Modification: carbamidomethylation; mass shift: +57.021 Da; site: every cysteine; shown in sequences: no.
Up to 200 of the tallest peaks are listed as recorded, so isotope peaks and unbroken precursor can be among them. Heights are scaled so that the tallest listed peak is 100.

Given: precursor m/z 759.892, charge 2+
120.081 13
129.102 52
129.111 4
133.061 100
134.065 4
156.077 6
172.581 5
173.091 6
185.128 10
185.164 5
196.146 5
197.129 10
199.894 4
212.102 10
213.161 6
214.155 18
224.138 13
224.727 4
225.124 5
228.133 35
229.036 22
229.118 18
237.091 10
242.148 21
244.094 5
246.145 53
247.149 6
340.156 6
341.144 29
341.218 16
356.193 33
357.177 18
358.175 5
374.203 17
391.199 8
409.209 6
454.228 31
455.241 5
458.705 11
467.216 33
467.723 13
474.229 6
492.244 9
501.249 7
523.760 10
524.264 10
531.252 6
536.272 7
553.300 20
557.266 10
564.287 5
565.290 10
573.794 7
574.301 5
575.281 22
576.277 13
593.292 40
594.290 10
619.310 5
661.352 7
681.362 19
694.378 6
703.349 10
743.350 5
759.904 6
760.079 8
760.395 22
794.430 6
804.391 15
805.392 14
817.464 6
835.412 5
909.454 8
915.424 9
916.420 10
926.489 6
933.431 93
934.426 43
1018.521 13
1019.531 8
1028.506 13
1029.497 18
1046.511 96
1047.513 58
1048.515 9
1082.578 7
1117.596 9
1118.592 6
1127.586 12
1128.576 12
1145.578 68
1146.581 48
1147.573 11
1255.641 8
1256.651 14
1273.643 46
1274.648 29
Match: KFDTTPNELVQLN, 0.99
Modifications: none; Theoretical neutral mass: 1517.7726 Da; Share of listed intensity explained: 73%; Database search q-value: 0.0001; Protein match: Oxidation resistance protein 1 (OXR1, Q8N573); Location: 115-127; Order taken from the database: K1-D3, P6-N7
Fragment ions: 120.081 F immonium, 133.061 y1, 134.065 y1+i, 185.164 int(LV-CO), 212.102 int(PN), 213.161 int(LV), 214.155 int(QL-CO), 228.133 y2-H2O, 229.118 y2-NH3, 242.148 int(QL), 244.094 int(NE), 246.145 y2, 247.149 y2+i, 341.144 int(PNE), 341.218 int(LVQ), 356.193 y3-H2O, 357.177 y3-NH3, 374.203 y3, 391.199 b3, 454.228 int(PNEL), 458.705 b8-NH3(2+), 467.216 b8(2+), 474.229 b4-H2O, 492.244 b4, 523.760 b9(2+), 524.264 b9(2+)+i, 553.300 int(PNELV), 564.287 b10-H2O(2+), 575.281 b5-H2O, 593.292 b5, 594.290 b5+i, 804.391 b7, 805.392 b7+i, 915.424 b8-H2O, 916.420 b8-H2O+i, 926.489 y8, 933.431 b8, 934.426 b8+i, 1018.521 a9, 1019.531 a9+i, 1028.506 b9-H2O, 1029.497 b9-NH3, 1046.511 b9, 1047.513 b9+i, 1048.515 b9+2i, 1145.578 b10, 1146.581 b10+i, 1255.641 b11-H2O, 1273.643 b11, 1274.648 b11+i

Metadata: The sample comes from Homo sapiens. Experimental condition: material: frontal cortex; clinical group: Alzheimer's disease. Proteins were digested with Lys-N. Instrument and fragmentation method: Orbitrap Eclipse, HCD.